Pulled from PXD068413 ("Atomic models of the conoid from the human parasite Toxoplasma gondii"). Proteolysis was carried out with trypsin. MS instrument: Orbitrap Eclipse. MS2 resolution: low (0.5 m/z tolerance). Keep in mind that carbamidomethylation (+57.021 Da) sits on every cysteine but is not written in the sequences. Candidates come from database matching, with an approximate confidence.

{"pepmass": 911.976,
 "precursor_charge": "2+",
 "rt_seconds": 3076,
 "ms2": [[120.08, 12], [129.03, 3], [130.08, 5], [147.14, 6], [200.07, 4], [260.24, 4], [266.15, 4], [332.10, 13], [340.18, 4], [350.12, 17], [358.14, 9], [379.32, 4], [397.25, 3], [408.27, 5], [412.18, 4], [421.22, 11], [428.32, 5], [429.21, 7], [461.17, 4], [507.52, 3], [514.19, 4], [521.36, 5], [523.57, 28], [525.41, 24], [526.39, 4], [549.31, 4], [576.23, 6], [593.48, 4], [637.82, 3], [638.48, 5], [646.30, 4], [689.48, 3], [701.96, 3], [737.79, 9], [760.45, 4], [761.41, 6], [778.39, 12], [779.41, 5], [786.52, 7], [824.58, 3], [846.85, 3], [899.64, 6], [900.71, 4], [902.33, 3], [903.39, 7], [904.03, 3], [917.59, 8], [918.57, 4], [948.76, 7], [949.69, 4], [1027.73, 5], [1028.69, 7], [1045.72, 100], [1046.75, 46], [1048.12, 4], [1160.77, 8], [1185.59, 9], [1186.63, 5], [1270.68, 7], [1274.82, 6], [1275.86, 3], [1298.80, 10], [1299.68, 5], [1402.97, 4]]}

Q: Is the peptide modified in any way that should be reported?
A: Negative.

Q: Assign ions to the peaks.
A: 147.14 y1 +K | 260.24 y2 +L | 428.32 y4 +PA | 525.41 y5 +P | 638.48 y6 +L | 948.76 y9 +PGR | 1045.72 y10 +P | 523.57 y10^2+ | 1160.77 y11 +D | 1274.82 y12 +N | 1402.97 y13 +Q | 701.96 y13^2+ | 737.79 y14^2+ +A | 350.12 b3 +DSF | 421.22 b4 +A | 549.31 b5 +Q | 778.39 b7 +ND | 1185.59 b11 | 1298.80 b12 +L | 130.08 y1-NH3 | 1027.73 y10-H2O | 1028.69 y10-NH3 | 332.10 b3-H2O | 646.30 b6-NH3 | 760.45 b7-H2O | 761.41 b7-NH3 | 521.36 a5 | 1270.68 a12 | 120.08 F immonium | 526.39 y5 13C | 779.41 b7 13C | 949.69 y9 13C | 1046.75 y10 13C | 1186.63 b11 13C | 1275.86 y12 13C | 1299.68 b12 13C

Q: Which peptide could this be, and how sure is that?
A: DSFAQNDPPGRLPPALK
Confidence: 99%

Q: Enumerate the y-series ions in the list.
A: y1, y2, y4, y5, y6, y9, y10, y11, y12, y13 and y14.